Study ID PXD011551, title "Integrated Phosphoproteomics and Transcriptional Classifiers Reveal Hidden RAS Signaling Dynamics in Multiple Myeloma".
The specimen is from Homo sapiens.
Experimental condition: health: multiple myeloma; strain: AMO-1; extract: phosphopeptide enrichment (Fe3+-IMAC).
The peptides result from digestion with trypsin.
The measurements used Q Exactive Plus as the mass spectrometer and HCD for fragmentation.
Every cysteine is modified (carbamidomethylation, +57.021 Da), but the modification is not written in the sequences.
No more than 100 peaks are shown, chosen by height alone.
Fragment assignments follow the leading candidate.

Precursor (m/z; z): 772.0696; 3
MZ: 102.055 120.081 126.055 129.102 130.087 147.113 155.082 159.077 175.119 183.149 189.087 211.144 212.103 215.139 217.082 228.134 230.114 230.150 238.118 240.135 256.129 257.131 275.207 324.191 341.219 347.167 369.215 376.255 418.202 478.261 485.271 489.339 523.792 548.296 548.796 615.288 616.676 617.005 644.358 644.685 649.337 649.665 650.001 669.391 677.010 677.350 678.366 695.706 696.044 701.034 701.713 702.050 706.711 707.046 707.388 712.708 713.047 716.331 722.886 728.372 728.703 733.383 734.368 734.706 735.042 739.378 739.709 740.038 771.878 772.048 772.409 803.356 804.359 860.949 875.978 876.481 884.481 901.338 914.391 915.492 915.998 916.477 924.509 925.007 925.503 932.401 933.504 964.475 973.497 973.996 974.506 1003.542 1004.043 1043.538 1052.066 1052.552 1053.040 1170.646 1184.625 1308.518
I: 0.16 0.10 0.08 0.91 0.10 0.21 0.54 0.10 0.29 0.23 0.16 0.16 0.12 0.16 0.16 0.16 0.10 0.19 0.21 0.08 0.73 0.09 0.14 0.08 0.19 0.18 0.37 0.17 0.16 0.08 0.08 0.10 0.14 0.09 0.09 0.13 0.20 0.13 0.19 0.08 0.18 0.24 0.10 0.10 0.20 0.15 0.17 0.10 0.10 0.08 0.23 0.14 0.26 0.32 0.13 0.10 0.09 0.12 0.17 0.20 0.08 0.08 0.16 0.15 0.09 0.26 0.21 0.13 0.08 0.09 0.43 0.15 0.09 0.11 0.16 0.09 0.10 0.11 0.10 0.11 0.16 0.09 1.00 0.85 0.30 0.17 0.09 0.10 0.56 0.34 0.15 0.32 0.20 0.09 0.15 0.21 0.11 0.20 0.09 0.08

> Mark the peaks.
[(147.113, "y(1)+"), (275.207, "y(2)+"), (376.255, "y(3)+"), (489.339, "y(4)+"), (1170.646, "y(10)+"), (973.497, "y(18)++"), (734.368, "y(21)+++"), (211.144, "b(2)+"), (369.215, "b(4)+"), (129.102, "y(1)-H2O+"), (130.087, "y(1)-NH3+"), (875.978, "y(17)-H3PO4++"), (924.509, "y(18)-H3PO4++"), (1003.542, "y(20)-H3PO4++"), (1052.066, "y(21)-H3PO4++"), (523.792, "b(12)-H3PO4++"), (183.149, "a(2)+"), (341.219, "a(4)+"), (238.118, "int. PGT-H2O"), (256.129, "int. PGT"), (102.055, "immonium E"), (257.131, "int. PGT M+1"), (734.706, "y(21)+++ M+1"), (735.042, "y(21)+++ M+2"), (876.481, "y(17)-H3PO4++ M+1"), (925.007, "y(18)-H3PO4++ M+1"), (925.503, "y(18)-H3PO4++ M+2"), (973.996, "y(18)++ M+1"), (974.506, "y(18)++ M+2"), (1004.043, "y(20)-H3PO4++ M+1")]

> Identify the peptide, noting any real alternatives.
IPGTPGAGGRLS[Phospho]PENNQVLTKK, near certain, 99%